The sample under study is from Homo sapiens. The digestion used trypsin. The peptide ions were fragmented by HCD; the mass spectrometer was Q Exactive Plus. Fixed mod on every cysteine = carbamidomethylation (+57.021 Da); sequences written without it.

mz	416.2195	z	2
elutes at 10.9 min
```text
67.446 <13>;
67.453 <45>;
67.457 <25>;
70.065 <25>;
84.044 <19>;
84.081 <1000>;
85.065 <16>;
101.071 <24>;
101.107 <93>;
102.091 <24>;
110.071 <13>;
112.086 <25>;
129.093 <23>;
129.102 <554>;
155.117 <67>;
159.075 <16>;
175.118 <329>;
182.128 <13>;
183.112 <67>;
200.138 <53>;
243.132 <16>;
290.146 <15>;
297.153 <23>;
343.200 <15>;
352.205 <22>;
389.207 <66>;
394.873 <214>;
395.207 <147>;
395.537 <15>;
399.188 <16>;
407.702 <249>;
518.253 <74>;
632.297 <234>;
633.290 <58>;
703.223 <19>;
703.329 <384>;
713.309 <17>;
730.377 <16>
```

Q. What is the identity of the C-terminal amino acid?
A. That is arginine (R).

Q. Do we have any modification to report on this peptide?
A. No modifications to list.

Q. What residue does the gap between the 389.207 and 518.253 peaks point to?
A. The residue mass of glutamate (E) is 129.043, which matches the gap of 129.046.

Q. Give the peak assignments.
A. y1 175.118, y2 290.146, y3 389.207, y4 518.253, y5 632.297, y6 703.329, b2 200.138, b2-18 182.128, b2-17 183.112, b3-17 297.153, a1 101.107, prec-17(2+) 407.702, E-18 immonium 84.044, K-17 immonium 84.081, R-17 immonium 112.086

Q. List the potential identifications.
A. KANEVDR [confident, 99%]

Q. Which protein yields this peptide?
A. Ribose-phosphate pyrophosphokinase 1 (PRPS1, P60891), residues 198 to 204 (not unique: other genes encoding it, 1).

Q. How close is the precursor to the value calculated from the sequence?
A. The theoretical m/z is 416.2196, which gives an error of -0.2 ppm.

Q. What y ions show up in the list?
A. y1, y2, y3, y4, y5 and y6.

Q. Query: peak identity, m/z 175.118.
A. What appears at m/z 175.118 is y1, namely the last residue (R), charge 1+.